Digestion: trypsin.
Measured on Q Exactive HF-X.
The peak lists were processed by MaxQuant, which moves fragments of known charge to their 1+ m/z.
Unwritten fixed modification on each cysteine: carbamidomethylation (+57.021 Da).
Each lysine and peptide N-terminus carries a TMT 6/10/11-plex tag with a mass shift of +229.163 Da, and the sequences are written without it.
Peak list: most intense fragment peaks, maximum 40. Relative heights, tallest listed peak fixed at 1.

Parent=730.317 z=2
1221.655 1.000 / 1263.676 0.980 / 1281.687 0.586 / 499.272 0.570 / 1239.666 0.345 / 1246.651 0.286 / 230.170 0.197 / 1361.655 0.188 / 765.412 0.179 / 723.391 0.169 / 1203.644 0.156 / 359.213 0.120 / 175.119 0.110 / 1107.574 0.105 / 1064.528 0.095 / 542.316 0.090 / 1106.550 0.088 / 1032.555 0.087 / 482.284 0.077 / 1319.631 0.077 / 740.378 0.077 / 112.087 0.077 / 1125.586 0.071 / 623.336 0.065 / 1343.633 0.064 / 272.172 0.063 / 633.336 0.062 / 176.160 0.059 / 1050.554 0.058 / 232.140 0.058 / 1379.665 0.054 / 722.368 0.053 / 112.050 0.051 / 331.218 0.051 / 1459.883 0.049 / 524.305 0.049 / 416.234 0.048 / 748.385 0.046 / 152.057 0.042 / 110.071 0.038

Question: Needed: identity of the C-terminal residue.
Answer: Arginine (R).

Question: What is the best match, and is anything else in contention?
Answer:
- EGT[Phospho]PGS[Phospho]PGRGR, probability 0.99

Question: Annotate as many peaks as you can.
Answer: b3-H3PO4 at 499.272, intact tag at 230.170, y8-H3PO4 at 765.412, b1 at 359.213, y1 at 175.119, y5 at 542.316, imm(R-NH3) at 112.087, y2 at 232.140, a1 at 331.218, b2 at 416.234

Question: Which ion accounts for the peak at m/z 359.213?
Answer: That peak, m/z 359.213, is b1: the first residue (E), charge 1+.

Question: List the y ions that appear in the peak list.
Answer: y1, y2 and y5.